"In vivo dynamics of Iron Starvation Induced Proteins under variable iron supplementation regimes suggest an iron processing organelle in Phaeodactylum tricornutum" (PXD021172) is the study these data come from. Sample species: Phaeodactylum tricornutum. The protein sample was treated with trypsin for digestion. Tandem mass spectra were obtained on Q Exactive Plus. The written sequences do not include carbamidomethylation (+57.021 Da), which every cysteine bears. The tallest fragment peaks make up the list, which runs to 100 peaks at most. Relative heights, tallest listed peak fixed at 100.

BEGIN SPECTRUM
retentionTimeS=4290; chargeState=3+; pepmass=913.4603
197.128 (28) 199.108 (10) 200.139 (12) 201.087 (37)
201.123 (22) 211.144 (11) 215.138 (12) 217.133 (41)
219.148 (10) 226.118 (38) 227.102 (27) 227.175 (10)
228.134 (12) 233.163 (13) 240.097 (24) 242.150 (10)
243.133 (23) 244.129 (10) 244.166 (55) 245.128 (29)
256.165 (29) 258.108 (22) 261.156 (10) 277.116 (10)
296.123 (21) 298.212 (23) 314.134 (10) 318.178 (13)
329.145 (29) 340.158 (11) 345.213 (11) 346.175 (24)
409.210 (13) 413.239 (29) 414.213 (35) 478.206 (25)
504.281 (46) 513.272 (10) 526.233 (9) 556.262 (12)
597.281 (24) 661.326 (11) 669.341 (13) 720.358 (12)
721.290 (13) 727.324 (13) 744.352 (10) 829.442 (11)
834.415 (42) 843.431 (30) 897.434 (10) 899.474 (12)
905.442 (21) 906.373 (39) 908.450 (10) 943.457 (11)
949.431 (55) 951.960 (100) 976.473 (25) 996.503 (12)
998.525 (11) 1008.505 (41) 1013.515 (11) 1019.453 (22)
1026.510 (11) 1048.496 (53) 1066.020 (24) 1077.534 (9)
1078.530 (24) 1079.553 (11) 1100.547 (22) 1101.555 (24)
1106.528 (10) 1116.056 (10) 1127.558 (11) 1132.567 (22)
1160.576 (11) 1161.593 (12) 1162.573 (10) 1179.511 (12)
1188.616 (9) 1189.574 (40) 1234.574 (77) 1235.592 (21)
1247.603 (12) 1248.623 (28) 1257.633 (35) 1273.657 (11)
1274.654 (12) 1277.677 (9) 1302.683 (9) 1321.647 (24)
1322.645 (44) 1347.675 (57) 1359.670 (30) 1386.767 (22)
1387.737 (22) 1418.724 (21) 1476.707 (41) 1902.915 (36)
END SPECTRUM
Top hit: KFEVPQNWAFVAPFTAANDM[+15.9949]LTPK
Confidence in the match: confident, 99%
Modified residues: oxidation on M20; Molecular formula: C128H188N30O35S; Theoretical neutral mass: 2737.3574 Da; Bond coverage: 12 of 23; Protein's organism: Phaeodactylum tricornutum; Observed mass: 2737.359 Da
Marked peaks: b4-NH3++ 244.129 | y2 244.166 | y3 345.213 | b4 504.281 | y12++ 661.326 | y6 720.358 | y7 834.415 | b7 843.431 | y8 905.442 | b16-H2O++ 908.450 | y9 976.473 | y18-H2O++ 996.503 | y10 1077.534 | b9 1100.547 | b9 iso1 1101.555 | b10 1247.603 | y12 1321.647